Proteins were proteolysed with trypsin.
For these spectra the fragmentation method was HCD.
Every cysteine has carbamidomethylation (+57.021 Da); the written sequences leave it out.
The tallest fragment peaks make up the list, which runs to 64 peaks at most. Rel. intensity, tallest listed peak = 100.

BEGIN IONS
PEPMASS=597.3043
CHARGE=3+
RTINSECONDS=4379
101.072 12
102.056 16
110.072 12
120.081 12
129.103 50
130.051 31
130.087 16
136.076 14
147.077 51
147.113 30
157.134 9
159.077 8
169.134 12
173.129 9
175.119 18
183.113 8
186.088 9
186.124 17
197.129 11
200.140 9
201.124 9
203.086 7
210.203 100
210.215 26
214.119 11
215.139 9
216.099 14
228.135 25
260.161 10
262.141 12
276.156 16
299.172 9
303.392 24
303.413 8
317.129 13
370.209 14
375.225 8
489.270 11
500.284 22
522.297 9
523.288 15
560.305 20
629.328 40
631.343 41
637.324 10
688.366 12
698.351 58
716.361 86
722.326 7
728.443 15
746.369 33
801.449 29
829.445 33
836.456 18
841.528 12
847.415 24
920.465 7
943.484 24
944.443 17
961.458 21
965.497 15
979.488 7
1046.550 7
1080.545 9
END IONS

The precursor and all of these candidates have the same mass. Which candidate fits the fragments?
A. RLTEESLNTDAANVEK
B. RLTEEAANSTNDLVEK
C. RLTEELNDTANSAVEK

Result: A, RLTEESLNTDAANVEK. Counting the matched b and y ions gives 15 for A, 6 for B and 6 for C.

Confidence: 99%
Labelled peaks:
147.113  y1 +K
276.156  y2 +E
375.225  y3 +V
489.270  y4 +N
560.305  y5 +A
631.343  y6 +A
746.369  y7 +D
847.415  y8 +T
961.458  y9 +N
186.124  b3(2+) +RLT
500.284  b4 +E
629.328  b5 +E
716.361  b6 +S
829.445  b7 +L
943.484  b8 +N
129.103  y1-18
130.087  y1-17
944.443  y9-17
698.351  b6-18
688.366  a6
801.449  a7
173.129  internal-SL-28
183.113  internal-SL-18
186.088  internal-AN
197.129  internal-LT-18
200.140  internal-LN-28
201.124  internal-SL
214.119  internal-NV
215.139  internal-LT
216.099  internal-NT
228.135  internal-LN
102.056  E immonium